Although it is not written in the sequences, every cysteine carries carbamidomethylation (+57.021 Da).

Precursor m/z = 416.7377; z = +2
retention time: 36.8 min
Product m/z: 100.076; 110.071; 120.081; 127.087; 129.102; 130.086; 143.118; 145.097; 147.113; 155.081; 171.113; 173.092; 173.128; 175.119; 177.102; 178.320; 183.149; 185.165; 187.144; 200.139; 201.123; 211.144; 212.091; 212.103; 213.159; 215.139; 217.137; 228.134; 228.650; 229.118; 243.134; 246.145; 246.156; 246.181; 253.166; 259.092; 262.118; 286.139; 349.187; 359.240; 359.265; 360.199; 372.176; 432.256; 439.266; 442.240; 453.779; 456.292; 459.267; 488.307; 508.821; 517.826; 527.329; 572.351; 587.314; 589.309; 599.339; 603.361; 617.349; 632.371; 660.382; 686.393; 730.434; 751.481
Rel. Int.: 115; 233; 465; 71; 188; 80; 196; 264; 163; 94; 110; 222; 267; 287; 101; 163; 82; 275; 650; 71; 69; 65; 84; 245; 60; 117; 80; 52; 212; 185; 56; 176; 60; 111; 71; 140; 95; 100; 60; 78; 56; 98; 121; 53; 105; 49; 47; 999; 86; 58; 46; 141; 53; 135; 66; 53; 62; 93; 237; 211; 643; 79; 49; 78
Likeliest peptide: ATGFPIAR
Conf.: 99%
Other candidates: none
Precursor mass error: +0.7 ppm
Share of listed intensity explained: 39%
Bonds covered: 6 of 7
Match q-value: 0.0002
Measured neutral mass: 831.461 Da
Order not fixed by the main ion series: A1-T2
Peaks accounted for:
456.292 → y(4)
660.382 → y(6)
120.081 → Imm-F
175.119 → y(1)
145.097 → a(2)
212.103 → b(3)-H2O
173.092 → b(2)
228.650 → y(4)++
439.266 → y(4)-NH3
155.081 → b(2)-H2O
603.361 → y(5)
359.240 → y(3)
587.314 → b(6)
246.156 → y(2)

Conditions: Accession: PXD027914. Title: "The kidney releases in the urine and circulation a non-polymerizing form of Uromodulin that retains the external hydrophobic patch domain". Conditions of this sample: organism: Homo sapiens; method: Orbitrap Fusion Lumos, trypsin digest, EThcD. Proteolysis was carried out with trypsin. Frag. method: HCD.